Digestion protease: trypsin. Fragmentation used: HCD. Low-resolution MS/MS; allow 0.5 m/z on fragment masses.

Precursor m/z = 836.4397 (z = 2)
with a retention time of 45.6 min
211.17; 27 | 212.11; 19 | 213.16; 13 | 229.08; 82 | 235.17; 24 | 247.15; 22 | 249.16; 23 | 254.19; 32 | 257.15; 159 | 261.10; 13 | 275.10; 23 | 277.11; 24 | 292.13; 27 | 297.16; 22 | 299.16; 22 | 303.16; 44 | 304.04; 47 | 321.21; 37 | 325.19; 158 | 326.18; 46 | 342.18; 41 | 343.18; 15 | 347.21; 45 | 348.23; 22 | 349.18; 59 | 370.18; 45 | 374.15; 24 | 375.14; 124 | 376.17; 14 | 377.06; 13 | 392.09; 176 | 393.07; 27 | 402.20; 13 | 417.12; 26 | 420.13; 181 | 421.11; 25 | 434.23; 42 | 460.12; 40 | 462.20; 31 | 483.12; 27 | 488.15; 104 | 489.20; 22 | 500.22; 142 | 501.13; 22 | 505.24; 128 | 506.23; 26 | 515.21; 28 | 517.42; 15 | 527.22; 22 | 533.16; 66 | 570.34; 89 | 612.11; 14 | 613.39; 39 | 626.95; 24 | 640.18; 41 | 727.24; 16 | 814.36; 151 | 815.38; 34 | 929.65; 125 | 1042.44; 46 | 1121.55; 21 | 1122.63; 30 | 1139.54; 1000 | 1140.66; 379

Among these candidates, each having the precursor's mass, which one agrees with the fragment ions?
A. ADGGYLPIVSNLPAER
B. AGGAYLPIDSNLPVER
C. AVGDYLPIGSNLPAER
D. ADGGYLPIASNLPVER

B - AGGAYLPIDSNLPVER.

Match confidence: 99%
Peak identities:
229.08	a4
257.15	b4
304.04	y2
392.09	a5
402.20	b5-H2O
420.13	b5
421.11	b5 13C
483.12	y4-NH3
500.22	y4
501.13	y4 13C
505.24	a6
515.21	b6-H2O
533.16	b6
570.34	y10++
613.39	y5
626.95	y11++
814.36	y7
815.38	y7 13C
1121.55	y10-H2O
1139.54	y10
1140.66	y10 13C